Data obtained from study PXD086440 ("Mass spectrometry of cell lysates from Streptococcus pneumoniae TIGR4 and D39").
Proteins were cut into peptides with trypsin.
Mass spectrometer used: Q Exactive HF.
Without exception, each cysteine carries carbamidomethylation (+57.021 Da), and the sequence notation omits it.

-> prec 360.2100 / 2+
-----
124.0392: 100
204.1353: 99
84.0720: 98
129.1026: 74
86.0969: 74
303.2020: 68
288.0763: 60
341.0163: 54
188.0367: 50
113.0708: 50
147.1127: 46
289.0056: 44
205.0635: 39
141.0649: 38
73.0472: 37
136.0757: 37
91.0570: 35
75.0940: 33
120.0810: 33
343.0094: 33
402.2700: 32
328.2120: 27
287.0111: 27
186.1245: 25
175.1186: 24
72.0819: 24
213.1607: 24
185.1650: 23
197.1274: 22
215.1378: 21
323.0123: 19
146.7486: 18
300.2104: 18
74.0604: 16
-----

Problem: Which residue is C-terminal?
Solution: Lysine, K.

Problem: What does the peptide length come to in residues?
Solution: The peptide is 7 residues long.

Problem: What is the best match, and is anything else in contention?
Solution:
- GM(ox)IVVGK [0.99]

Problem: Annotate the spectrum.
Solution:
- 72.0819: imm(V)
- 86.0969: imm(L/I)
- 129.1026: y1-H2O
- 141.0649: b2-CH4SO
- 147.1127: y1
- 186.1245: y2-H2O
- 204.1353: y2
- 205.0635: b2
- 303.2020: y3
- 328.2120: prec-CH4SO++
- 402.2700: y4

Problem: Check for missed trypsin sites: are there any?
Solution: No, none.

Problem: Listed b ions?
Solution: b2.

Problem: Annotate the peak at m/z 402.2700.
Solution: The signal at m/z 402.2700 is annotated y4: the last 4 residues (VVGK), charge 1+.

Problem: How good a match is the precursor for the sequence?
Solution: Taking 360.2096 as the calculated m/z, the error equals +1.0 ppm.